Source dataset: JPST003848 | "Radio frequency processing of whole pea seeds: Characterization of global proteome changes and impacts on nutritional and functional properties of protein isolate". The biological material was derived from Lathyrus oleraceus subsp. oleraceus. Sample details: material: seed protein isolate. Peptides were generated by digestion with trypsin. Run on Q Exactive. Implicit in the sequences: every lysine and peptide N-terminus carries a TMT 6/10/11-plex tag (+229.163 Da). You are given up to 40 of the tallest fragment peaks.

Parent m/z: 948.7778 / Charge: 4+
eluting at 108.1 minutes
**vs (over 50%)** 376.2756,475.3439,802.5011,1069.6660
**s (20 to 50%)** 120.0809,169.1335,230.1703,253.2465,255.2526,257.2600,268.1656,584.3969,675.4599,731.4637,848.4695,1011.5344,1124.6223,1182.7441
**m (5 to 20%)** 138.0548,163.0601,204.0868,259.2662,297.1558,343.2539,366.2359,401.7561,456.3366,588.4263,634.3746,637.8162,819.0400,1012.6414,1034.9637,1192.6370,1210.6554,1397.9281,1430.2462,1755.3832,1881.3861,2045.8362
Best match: LIQFAPIGLVNMLNSGGAVQSLEFDDSASLVK - 0.90
Theoretical neutral mass: 3791.0585 Da | Precursor mass error: +6.2 ppm | Matched intensity: 56% | Cleavages seen: 13 of 31 | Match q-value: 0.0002 | Neutral mass: 3791.082 Da | Order not shown by the fragments: P6-I7, V10-E23, F24-A28
Annotated peaks: 376.2756 (y1); 475.3439 (y2); 588.4263 (y3); 675.4599 (y4); 1210.6554 (y9); 343.2539 (b1); 456.3366 (b2); 584.3969 (b3); 731.4637 (b4); 802.5011 (b5); 1012.6414 (b7); 1069.6660 (b8); 1182.7441 (b9); 1192.6370 (y9-H2O); 268.1656 (internal PIG); 120.0809 (F immonium); 230.1703 (cleaved tag)